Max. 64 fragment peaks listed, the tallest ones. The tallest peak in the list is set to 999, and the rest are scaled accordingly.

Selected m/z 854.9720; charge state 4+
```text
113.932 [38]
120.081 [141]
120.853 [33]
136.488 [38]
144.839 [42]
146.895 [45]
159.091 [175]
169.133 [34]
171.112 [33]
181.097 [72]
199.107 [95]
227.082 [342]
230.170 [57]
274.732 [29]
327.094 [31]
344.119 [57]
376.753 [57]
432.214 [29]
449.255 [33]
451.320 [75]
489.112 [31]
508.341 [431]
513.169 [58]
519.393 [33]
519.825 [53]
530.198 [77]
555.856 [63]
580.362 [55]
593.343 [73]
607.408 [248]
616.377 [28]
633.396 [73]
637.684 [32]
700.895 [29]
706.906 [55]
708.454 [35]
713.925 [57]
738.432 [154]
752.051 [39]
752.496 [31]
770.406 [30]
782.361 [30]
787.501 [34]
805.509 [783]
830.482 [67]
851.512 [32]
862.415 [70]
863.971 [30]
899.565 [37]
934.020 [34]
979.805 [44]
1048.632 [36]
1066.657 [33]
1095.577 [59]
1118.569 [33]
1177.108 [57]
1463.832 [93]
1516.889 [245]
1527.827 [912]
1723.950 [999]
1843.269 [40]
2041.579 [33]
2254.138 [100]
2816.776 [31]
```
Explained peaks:
immonium F 120.08
immonium W 159.09
int PT-CO 171.11
int PT-H2O 181.10
int PT 199.11
int NND 344.12
y1 451.32
y2 508.34
b4(2+) 519.83
int WNND 530.20
b5(2+) 593.34
y3 607.41
b7(2+) 706.91
y4 708.45
y5-H2O 787.50
y5 805.51
y7-NH3 1048.63
b14-NH3(2+) 1118.57
b8-CH4SO 1463.83
b8 1527.83
b10 1723.95
Top candidate: [TMTpro]-SVK[TMTpro]DM[Oxidation]INDPVWNNDVFLPTVGK[TMTpro]
Probability: 90%
Other contenders: none found
PTMs: a TMTpro tag on the N-terminus, a TMTpro tag on K3, oxidation on M5 and a TMTpro tag on K22
Molecular formula: C136[13C]21H249N31[15N]6O44S
Monoisotopic mass: 3415.8631 Da
Cleavages seen: 10 of 21
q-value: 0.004
Stretches of unproven order: S1-D4, I6-N7, P9-V10, W11-L17

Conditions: The peptides come from proteins digested with trypsin. MS instrument: Orbitrap Exploris 480. Peaks come from MaxQuant's processed lists, in which most multiply charged fragments are given as 1+.